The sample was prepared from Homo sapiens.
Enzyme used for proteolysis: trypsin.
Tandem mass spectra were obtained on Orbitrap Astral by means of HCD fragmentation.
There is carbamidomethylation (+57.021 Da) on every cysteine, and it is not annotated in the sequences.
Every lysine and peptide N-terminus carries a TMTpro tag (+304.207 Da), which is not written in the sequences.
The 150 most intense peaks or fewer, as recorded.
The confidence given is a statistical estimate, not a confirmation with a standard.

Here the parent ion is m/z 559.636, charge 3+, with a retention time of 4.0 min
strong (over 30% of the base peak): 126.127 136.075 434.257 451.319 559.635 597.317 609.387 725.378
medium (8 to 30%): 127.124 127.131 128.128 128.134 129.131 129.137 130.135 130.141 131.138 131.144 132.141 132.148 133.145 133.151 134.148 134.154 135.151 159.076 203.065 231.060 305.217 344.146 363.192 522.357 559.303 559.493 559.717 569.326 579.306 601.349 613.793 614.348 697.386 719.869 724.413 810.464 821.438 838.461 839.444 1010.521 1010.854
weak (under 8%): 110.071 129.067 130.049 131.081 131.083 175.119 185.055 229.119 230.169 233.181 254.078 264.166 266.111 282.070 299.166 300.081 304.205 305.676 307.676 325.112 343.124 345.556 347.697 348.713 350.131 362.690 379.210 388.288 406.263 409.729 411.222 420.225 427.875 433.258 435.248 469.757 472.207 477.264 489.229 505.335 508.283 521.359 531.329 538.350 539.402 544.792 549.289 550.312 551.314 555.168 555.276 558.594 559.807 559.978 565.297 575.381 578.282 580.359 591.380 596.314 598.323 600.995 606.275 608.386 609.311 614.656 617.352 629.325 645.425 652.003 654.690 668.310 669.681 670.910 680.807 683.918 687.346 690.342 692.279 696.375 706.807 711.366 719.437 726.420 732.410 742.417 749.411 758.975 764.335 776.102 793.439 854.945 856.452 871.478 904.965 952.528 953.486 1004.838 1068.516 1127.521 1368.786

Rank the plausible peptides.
{"EYQLN[Deamidated]DSAK": 0.95}

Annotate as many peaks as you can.
126.127: reporter ion
127.124: reporter ion
127.131: reporter ion
128.128: reporter ion
128.134: reporter ion
129.131: reporter ion
129.137: reporter ion
130.135: reporter ion
130.141: reporter ion
131.081: int. SA-28
131.138: reporter ion
131.144: reporter ion
132.141: reporter ion
132.148: reporter ion
133.145: reporter ion
133.151: reporter ion
134.148: reporter ion
134.154: reporter ion
135.151: reporter ion
136.075: Y immonium
159.076: int. SA
185.055: int. DS-18
203.065: int. DS
229.119: int. LN[Deamidated]
231.060: int. N[Deamidated]D
305.217: tag ion
344.146: int. LN[Deamidated]D
406.263: a1
411.222: y5-18^2+
420.225: y5^2+
434.257: b1
451.319: y1
472.207: int. QLN[Deamidated]D
505.335: y2-17
522.357: y2
559.635: precursor^3+
569.326: a2
579.306: b2-18
591.380: y3-18
597.317: b2
598.323: b2 13C
609.387: y3
697.386: a3
724.413: y4
725.378: b3
810.464: a4
821.438: b4-17
838.461: b4
839.444: y5
952.528: y6
953.486: b5
1068.516: b6

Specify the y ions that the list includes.
y1, y2, y3, y4, y5 and y6.

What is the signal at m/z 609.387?
Peak at m/z 609.387, assigned y3: the last 3 residues (SAK), charge 1+.